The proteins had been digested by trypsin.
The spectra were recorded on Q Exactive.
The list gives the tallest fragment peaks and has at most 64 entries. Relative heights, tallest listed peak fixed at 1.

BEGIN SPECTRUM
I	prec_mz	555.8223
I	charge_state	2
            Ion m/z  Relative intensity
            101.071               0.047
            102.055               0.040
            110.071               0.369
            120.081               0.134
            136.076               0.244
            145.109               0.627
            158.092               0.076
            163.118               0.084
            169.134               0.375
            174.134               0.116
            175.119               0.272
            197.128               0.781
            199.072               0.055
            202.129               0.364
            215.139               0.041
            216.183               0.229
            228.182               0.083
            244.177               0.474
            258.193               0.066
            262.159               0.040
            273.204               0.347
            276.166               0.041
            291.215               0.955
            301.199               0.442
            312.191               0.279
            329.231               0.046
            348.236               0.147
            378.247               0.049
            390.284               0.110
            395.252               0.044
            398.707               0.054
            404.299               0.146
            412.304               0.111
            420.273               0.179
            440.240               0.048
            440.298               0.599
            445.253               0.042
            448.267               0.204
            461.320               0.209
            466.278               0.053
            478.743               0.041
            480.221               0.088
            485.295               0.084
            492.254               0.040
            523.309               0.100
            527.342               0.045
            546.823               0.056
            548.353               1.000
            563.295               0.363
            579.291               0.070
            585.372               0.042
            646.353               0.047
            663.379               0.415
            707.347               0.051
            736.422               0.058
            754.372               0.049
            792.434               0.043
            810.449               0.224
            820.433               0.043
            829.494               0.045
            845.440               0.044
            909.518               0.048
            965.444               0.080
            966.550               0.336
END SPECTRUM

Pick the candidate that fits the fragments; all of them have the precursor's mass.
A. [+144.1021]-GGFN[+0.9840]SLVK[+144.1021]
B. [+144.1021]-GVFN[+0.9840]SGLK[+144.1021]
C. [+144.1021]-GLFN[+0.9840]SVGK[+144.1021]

B, peptide [+144.1021]-GVFN[+0.9840]SGLK[+144.1021]. Looking at matched b and y ions, we get 5 for A, 13 for B and 5 for C.

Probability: 0.99
Fragment annotation:
m/z 548.353: y4
m/z 291.215: y1
m/z 145.109: intact tag
m/z 301.199: b2
m/z 663.379: y5
m/z 202.129: b1
m/z 563.295: b4
m/z 273.204: a2
m/z 810.449: y6
m/z 461.320: y3
m/z 448.267: b3
m/z 420.273: a3
m/z 404.299: y2
m/z 120.081: F immonium
m/z 174.134: a1
m/z 546.823: precursor-H2O²⁺
m/z 707.347: b6
m/z 909.518: y7
m/z 646.353: y5-NH3
m/z 792.434: y6-H2O
m/z 820.433: b7